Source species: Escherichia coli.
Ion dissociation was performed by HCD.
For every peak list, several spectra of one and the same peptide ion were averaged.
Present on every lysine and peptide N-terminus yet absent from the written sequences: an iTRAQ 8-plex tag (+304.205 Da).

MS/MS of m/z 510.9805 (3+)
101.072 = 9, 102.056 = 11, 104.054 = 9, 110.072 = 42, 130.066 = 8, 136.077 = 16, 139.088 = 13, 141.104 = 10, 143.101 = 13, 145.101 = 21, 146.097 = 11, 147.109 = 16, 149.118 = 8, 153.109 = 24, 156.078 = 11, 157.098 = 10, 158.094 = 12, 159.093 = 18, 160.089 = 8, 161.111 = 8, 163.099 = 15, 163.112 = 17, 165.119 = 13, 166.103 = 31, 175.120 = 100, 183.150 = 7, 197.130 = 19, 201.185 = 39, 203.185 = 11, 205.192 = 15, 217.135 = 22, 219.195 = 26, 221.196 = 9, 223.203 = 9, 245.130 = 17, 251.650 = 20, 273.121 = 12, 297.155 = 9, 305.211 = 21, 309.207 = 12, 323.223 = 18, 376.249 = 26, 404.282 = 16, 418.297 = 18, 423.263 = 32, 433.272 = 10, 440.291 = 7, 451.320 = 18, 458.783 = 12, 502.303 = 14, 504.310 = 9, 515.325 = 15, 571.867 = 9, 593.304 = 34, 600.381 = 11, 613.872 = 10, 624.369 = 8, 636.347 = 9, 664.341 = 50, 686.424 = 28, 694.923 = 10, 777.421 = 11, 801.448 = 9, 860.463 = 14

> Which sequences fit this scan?
VGRIDAILVDR
Assignment confidence: 0.99
Lower-ranked matches: none close

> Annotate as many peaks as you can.
175.120 y1, 502.303 y4, 251.650 y4(2+), 686.424 y6, 801.448 y7, 404.282 b1, 309.207 b3(2+), 423.263 b5(2+), 458.783 b6(2+), 515.325 b7(2+), 571.867 b8(2+), 158.094 y1-NH3, 273.121 y2-NH3, 600.381 b3-NH3, 305.211 tag ion

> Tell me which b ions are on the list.
b1, b3, b5, b6, b7 and b8.

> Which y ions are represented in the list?
y1, y4, y6 and y7.

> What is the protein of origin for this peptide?
L-cystine-binding protein TcyJ (tcyJ, P0AEM9), residues 188 to 198.

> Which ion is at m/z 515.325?
Ion: b7(2+). m/z: 515.325. Corresponds to the first 7 residues (VGRIDAI), charge 2+.